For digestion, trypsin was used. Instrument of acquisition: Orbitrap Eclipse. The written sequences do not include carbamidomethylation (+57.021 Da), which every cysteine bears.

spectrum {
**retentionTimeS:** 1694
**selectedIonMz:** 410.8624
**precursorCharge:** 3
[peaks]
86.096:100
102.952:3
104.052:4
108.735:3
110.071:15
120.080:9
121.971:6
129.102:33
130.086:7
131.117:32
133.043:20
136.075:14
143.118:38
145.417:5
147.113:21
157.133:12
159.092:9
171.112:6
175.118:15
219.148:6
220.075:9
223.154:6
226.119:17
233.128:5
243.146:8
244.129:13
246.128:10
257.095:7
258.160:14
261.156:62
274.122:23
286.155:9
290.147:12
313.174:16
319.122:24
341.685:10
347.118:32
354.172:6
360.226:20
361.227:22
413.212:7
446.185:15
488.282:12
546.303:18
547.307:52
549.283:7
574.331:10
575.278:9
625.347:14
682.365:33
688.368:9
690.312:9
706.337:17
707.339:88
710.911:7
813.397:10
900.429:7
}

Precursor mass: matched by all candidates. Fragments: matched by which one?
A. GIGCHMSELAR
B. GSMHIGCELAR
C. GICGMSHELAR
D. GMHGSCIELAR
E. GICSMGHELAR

Select E (GICSMGHELAR). Compare the matched b and y ions: 3 for A, 2 for B, 6 for C, 2 for D and 9 for E.

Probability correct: 99%
Matched peaks: 86.10 imm. L/I, 143.12 a2+, 682.37 y6+, 133.04 imm. C(cam), 313.17 y5++, 175.12 y1+, 110.07 imm. H, 625.35 y5+, 488.28 y4+, 813.40 y7+, 341.69 y6++, 900.43 y8+, 171.11 b2+, 104.05 imm. M